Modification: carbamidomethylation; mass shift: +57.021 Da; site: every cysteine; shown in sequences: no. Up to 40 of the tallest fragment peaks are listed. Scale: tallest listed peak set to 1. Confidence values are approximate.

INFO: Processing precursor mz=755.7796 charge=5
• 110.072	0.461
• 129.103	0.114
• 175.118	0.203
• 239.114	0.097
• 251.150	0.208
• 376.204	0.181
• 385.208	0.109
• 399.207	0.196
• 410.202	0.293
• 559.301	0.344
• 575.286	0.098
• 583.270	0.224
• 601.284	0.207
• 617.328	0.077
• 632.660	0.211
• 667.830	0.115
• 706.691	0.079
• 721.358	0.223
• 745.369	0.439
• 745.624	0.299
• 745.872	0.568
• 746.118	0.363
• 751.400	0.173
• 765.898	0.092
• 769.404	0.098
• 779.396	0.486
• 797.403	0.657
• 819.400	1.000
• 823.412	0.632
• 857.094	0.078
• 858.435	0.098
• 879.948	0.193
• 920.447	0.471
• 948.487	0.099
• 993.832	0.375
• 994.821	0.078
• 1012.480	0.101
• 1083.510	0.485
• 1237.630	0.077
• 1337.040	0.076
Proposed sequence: HTPQHPVPPSGAPPSRLPSALSDDIHYTPFSSPER (0.90)
Theoretical neutral mass: 3773.8550 Da
Mass error: +1.7 ppm
Matched intensity: 52%
From protein: LIM/homeobox protein Lhx6 (LHX6, Q9UPM6)
Position in protein: 277-311
Organism: Homo sapiens
Observed mass: 3773.862 Da
Residues the ladder does not order: H1-T2, P3-H5, P6-V7, P8-A12, P13-H26, P29-E34
Matched peaks: {"y7": 819.40, "b7": 797.40, "b7-H2O": 779.40, "y9": 1083.51, "y8": 920.45, "Imm-H": 110.07, "internal-PQHPV": 559.30, "y7++": 410.20, "b5-H2O": 583.27, "internal-IH": 251.15, "b5": 601.28, "y1": 175.12, "b7++": 399.21, "b2": 239.11, "y23+++": 857.09}

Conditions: The sample analysed here came from Homo sapiens. Proteolytic enzyme: trypsin. Peptides were fragmented with HCD.